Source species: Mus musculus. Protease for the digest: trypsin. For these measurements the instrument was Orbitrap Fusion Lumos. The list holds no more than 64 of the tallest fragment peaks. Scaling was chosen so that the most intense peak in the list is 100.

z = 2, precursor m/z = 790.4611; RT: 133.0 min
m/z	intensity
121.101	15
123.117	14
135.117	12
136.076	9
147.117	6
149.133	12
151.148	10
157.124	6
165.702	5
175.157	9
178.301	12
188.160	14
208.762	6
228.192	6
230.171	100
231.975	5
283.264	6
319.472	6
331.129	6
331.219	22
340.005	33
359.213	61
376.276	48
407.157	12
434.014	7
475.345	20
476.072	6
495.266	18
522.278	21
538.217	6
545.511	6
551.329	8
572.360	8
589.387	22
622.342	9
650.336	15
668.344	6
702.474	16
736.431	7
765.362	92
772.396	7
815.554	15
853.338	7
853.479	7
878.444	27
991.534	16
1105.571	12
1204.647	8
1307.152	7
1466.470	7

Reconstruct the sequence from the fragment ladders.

The precursor has m/z 790.4611 and charge 2+, which gives a neutral mass of 1578.908 Da.

We read the y series from the C-terminus, starting from water plus a proton (19.018):
y1 376.276: +357.258 = K(+229.16)
y2 475.345: +99.069 = V
y3 589.387: +114.042 = N
y4 702.474: +113.087 = L/I
y5 815.554: +113.080 = L/I
Beyond the last y ion, up to the whole peptide (MH+): 764.36 = a gap, not read here

Series: b; read from: N-terminus; start: a proton (1.007):
b1 359.213: +358.206 = E with the terminal +229.16
b2 522.278: +163.065 = Y
b3 650.336: +128.058 = Q
b4 765.362: +115.026 = D
b5 878.444: +113.082 = L/I
b6 991.534: +113.090 = L/I
b7 1105.571: +114.037 = N
b8 1204.647: +99.076 = V
Difference between MH+ less water and the last b ion: 357.26 = K(+229.16)

Matched to [TMT6plex]-EYQDLLNVK[TMT6plex], 1578.902 Da calc. Telling L from I takes more than these masses.

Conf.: 99%
Fragment ions:
230.17 intact tag
765.36 b4+
359.21 b1+
376.28 y1+
878.44 b5+
331.22 a1+
589.39 y3+
522.28 b2+
475.35 y2+
991.53 b6+
702.47 y4+
815.55 y5+
650.34 b3+
1105.57 b7+
407.16 internal YQD
622.34 a3+
136.08 imm Y
572.36 y3-NH3+
1204.65 b8+